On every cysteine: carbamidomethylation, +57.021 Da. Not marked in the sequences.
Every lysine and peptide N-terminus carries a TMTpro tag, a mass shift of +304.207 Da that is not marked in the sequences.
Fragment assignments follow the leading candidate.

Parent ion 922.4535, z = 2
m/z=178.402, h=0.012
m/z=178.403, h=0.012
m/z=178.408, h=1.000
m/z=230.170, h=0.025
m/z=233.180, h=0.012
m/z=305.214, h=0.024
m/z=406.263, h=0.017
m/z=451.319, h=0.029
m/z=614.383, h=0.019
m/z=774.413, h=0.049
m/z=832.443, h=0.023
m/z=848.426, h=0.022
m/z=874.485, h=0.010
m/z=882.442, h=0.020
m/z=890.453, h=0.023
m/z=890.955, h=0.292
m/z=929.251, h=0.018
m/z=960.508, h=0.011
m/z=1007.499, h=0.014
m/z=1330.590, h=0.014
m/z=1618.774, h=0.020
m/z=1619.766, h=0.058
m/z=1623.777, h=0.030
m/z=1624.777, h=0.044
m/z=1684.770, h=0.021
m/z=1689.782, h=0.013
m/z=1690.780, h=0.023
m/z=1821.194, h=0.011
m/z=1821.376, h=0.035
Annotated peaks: 451.319 -> y1, 614.383 -> y2, 774.413 -> y3, 960.508 -> y5, 406.263 -> b1, 890.453 -> parent-64^2, 305.214 -> tag ion
Peptide candidates: {"TNGM(ox)CSVCYK": 0.90}
Mods: oxidation on M4 | Molecular formula: C64[13C]14H128N16[15N]4O24S3 | Calculated monoisotopic mass: 1842.8924 Da | Matched intensity: 9% | Cleavages seen: 5 of 9 | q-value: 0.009 | Observed mass: 1842.892 Da | Order taken from the database: N2-C5, S6-V7

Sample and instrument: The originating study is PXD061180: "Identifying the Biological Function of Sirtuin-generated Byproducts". Material from Homo sapiens was analysed. Recorded for this sample: strain: HCT116; material: cell lysate; extract: soluble fraction after 48-58 °C heat gradient; multiplexed treatments: water control, O-acetyl-ADP-ribose, ADP-ribose, nicotinamide, NAD, AMP (1 mM each). The proteins underwent trypsin digestion. Setup: Orbitrap Fusion Lumos, HCD.